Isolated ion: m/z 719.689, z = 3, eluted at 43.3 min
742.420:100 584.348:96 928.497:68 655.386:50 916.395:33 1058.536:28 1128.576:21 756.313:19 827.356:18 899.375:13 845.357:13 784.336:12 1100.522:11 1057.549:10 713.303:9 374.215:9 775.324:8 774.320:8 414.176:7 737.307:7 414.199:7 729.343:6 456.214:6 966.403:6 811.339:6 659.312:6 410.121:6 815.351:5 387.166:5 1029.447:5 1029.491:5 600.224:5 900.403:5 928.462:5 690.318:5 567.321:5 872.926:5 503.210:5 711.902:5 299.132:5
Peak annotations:
374.215 y(3)
584.348 y(5)
655.386 y(6)
742.420 y(7)
928.497 y(8)
1057.549 y(9)
1128.576 y(10)
414.199 b(4)
774.320 b(8)
845.357 b(9)
916.395 b(10)
1029.491 b(11)
1100.522 b(12)
567.321 y(5)-NH3
756.313 b(8)-H2O
827.356 b(9)-H2O
899.375 b(10)-NH3
387.166 int AEW
Assignment: DALNSGDTAALAEWSAPIQAR
ID confidence: 99%
Modified residues: none; Molecular formula: C92H145N27O33; Calculated monoisotopic mass: 2156.0498 Da; Explained intensity: 76%; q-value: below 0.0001; Source protein: 5-methyltetrahydropteroyltriglutamate--homocysteine methyltransferase (metE, Q8X8L5); Protein's organism: Escherichia coli; Measured neutral mass: 2156.045 Da

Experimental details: Species in the dataset: Saccharomyces cerevisiae and Escherichia coli str. K-12 substr. W3110. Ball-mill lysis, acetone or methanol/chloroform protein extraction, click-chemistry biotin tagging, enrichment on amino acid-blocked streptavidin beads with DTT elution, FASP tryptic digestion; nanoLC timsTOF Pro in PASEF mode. Experimental condition: extract: newly synthesised protein eluate (amino acid-blocked streptavidin beads). The digest was prepared with trypsin. Instrument = Bruker Daltonics timsTOF series.